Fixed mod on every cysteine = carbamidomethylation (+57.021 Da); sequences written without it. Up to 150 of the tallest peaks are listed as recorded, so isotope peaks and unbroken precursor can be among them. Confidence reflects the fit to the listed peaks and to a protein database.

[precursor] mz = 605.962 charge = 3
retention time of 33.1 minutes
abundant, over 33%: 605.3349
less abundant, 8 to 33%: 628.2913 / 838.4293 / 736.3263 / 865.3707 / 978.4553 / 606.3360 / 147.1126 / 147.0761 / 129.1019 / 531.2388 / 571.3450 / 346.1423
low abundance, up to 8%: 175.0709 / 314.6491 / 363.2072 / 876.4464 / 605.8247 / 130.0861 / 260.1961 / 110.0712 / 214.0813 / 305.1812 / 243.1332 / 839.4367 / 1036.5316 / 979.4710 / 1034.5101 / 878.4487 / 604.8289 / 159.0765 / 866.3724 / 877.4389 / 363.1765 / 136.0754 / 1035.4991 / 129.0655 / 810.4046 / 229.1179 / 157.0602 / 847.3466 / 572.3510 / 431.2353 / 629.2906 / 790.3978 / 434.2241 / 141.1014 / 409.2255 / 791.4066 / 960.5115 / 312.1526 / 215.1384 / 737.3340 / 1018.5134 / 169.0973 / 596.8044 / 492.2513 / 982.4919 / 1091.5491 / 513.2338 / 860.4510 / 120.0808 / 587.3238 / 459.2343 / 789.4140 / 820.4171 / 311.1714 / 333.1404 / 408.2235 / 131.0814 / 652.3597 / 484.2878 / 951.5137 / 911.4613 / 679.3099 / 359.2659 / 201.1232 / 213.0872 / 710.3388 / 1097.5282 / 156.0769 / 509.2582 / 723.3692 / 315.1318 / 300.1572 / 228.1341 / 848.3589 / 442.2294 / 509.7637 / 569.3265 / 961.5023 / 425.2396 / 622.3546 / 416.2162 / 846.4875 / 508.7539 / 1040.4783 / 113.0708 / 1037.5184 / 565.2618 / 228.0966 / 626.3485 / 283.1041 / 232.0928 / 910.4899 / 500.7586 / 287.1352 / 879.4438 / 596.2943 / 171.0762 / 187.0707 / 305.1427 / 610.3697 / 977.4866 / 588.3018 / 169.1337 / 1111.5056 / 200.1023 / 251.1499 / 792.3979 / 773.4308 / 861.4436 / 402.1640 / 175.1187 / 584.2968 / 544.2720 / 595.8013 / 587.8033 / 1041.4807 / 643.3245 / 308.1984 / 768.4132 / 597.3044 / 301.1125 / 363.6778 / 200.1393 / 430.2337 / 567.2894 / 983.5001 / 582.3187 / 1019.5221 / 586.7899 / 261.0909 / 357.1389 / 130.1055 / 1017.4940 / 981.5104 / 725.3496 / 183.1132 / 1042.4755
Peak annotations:
y1 +K	147.1126
y3 +SA	305.1812
y4 +E	434.2241
y5 +M	565.2618
y6 +N	679.3099
y7 +G	736.3263
y8 +E	865.3707
y9 +I	978.4553
y10 +I	1091.5491
y12++ +PP	643.3245
b2 +DA	187.0707
b4 +KT	416.2162
b5 +D	531.2388
b6 +P	628.2913
b6++	314.6491
b7 +P	725.3496
b7++	363.1765
b8 +I	838.4293
b9 +I	951.5137
y1-H2O	129.1019
y1-NH3	130.0861
y2-H2O	200.1393
y2-NH3	201.1232
b5-H2O	513.2338
b8-H2O	820.4171
a2	159.0765
int DP	213.0872
int IE-CO	215.1384
int IE	243.1332
int ME	261.0909
int EGN-H2O	283.1041
int IEG	300.1572
int EGN	301.1125
int PPI	308.1984
int KTDP	442.2294
y1-H2O isotope	130.1055
b7++ isotope	363.6778
b6 isotope	629.2906
y7 isotope	737.3340
b8 isotope	839.4367
y8 isotope	866.3724
Likeliest peptide: DAKTDPPIIEGNMESAK, firm, 99%
Mods: none | Calculated mass: 1814.8720 Da | Intensity explained: 36% | Backbone bonds with an ion: 13 of 16 | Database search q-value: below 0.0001 | Source protein: Contactin-1 (Cntn1, P12960) | Position in protein: 653-669 | Taxon: Mus musculus | Precursor neutral mass: 1814.864 Da | Residues the ladder does not order: D1-A2, K3-T4, S15-A16

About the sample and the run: The study's record names Homo sapiens and Mus musculus. The sample: strain: C57BL/6; material: cerebellum; genotype: wild type; extract: whole tissue lysate (8 M urea); method: Orbitrap Exploris 480. Proteins were cut into peptides with trypsin. The peptide ions were fragmented by HCD.